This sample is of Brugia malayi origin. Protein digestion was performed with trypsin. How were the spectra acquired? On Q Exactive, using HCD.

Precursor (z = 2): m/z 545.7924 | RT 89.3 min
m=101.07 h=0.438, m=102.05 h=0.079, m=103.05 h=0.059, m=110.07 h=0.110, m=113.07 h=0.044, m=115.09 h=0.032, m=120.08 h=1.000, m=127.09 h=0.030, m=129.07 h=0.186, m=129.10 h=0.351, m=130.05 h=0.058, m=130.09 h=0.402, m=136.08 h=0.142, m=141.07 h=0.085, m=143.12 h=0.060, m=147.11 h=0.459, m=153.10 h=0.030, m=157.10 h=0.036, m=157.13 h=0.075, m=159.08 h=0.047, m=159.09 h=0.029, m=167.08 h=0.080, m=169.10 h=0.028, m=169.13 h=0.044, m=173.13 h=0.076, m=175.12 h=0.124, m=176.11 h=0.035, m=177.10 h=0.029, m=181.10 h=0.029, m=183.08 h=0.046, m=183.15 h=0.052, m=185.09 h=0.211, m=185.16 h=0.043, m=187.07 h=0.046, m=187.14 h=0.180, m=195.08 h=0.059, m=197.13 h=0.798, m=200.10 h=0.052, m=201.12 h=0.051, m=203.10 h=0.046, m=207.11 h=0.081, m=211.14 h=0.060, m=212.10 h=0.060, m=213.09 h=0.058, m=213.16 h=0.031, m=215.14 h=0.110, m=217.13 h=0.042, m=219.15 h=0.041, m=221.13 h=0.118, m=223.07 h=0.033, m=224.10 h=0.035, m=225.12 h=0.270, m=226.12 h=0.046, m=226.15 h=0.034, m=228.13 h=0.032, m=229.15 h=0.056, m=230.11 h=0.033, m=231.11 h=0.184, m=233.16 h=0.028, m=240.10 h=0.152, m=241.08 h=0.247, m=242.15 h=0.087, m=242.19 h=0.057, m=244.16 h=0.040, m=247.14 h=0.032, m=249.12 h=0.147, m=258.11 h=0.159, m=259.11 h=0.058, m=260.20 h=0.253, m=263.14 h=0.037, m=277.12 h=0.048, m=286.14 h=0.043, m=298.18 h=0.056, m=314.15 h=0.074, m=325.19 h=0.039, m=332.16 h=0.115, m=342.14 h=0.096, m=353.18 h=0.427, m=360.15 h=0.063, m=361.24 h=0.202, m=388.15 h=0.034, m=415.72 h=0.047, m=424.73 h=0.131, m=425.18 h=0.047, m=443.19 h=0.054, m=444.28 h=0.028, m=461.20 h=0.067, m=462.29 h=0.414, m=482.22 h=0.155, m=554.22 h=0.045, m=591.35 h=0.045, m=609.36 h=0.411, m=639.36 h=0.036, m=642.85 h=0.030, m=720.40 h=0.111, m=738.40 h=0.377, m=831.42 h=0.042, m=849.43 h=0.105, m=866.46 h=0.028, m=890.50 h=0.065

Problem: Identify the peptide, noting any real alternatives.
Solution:
1) (pyro)-QLQEFTTLK	confident

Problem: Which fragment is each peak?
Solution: {"imm Q": 101.07, "imm E": 102.05, "imm F": 120.08, "y(1)-H2O": 129.10, "y(1)-NH3": 130.09, "y(1)": 147.11, "internal TT-H2O": 185.09, "internal TL-CO": 187.14, "a(2)": 197.13, "internal TT": 203.10, "b(2)-H2O": 207.11, "internal TL": 215.14, "internal FT-CO": 221.13, "b(2)": 225.12, "internal QE-CO": 230.11, "internal FT-H2O": 231.11, "internal QE-H2O": 240.10, "internal LQ": 242.15, "y(2)-H2O": 242.19, "internal FT": 249.12, "internal QE": 258.11, "internal EF-H2O": 259.11, "y(2)": 260.20, "internal EF": 277.12, "a(3)": 325.19, "b(3)": 353.18, "y(3)": 361.24, "y(7)-H2O^2+": 424.73, "y(4)-H2O": 444.28, "y(4)": 462.29, "b(4)": 482.22, "y(5)-H2O": 591.35, "y(5)": 609.36, "y(6)-H2O": 720.40, "y(6)": 738.40, "y(7)-NH3": 849.43, "y(7)": 866.46}